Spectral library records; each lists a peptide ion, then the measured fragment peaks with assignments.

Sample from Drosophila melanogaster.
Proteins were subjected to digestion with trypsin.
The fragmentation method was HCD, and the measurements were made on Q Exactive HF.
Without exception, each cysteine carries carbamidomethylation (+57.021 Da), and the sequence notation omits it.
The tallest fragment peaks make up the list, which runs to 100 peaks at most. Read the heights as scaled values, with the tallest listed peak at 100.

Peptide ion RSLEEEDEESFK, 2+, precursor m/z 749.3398
110.070	4	?
119.705	4	?
119.726	4	?
120.081	60	F immonium
126.185	3	?
126.195	4	?
129.102	42	y1-H2O
130.087	42	y1-NH3
147.113	71	y1
154.245	5	?
158.094	3	?
175.119	7	?
181.060	4	?
207.111	6	?
218.620	100	?
245.076	5	internal-ED
249.690	4	?
273.976	4	?
274.407	4	?
294.181	39	y2
357.224	5	b3
358.156	7	?
381.214	37	y3
430.330	7	?
486.261	7	b4
492.245	4	y4-H2O
510.254	15	y4
615.309	4	b5
621.271	6	?
639.295	24	y5
659.354	6	?
702.736	4	?
731.345	4	?
731.829	5	?
737.099	5	?
740.336	29	p-H2O^2
740.828	34	p-NH3^2
744.348	20	b6
859.381	50	b7
860.374	18	?
960.419	4	?
988.416	34	b8
1001.501	5	?
1012.419	4	y8
1044.514	5	?
1089.467	20	a9
1117.467	50	b9
1118.455	20	?
1176.496	9	a10
1186.482	25	b10-H2O
1204.507	40	b10
1205.488	21	?
1323.552	24	y11-H2O
1351.556	25	b11
1352.540	17	?
Posterior probability: 99%

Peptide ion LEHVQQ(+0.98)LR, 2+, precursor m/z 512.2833
72.082	18	V immonium
76.863	2	?
83.061	2	?
84.045	16	E-H2O immonium
84.082	13	?
86.097	56	L/I immonium
87.056	2	?
101.071	18	Q immonium
102.055	9	E immonium
110.072	80	H immonium
115.087	2	?
119.704	2	?
120.081	3	?
126.214	3	?
129.102	13	?
130.086	9	?
136.076	39	?
138.067	3	?
141.066	3	?
141.102	6	?
147.113	12	?
154.097	5	?
155.081	10	?
156.077	3	?
158.093	4	y1-NH3
169.134	3	?
172.108	4	?
175.119	29	y1
182.093	9	?
183.077	8	?
187.072	3	?
200.103	4	?
204.134	3	?
207.113	30	?
209.140	23	internal-HV-CO
215.139	30	a2
218.149	4	?
220.099	31	?
221.140	2	?
223.154	10	?
225.123	3	b2-H2O
235.108	7	?
237.135	21	internal-HV
243.134	8	b2
244.093	7	?
244.166	3	?
249.099	14	internal-EH-H2O
251.151	9	?
255.146	3	?
267.108	15	internal-EH
272.171	16	?
288.203	45	y2
295.103	3	?
297.119	8	?
298.140	4	?
308.172	3	?
312.019	2	?
343.208	3	?
345.152	2	?
346.211	3	?
347.183	3	?
348.164	2	?
362.184	8	b3-H2O
380.193	34	b3
382.210	2	?
390.210	2	?
391.219	100	y6^2
391.278	3	?
417.247	9	y3
427.182	3	?
446.736	11	y7-H2O^2
451.267	2	a4
455.739	10	y7^2
479.263	3	b4
482.309	40	?
494.237	4	internal-EHVQ
494.776	3	?
495.261	4	?
495.753	3	?
504.267	31	?
527.295	4	y4-H2O
528.278	3	y4-NH3
545.304	69	y4
547.321	2	?
583.353	17	?
607.322	3	b5
644.374	72	y5
661.350	10	?
694.393	2	?
708.401	4	?
712.400	10	?
736.359	4	b6
772.385	9	?
779.419	2	?
781.430	37	y6
789.411	3	?
821.827	2	?
826.435	14	?
897.470	3	?
910.475	2	y7
Posterior probability: 99%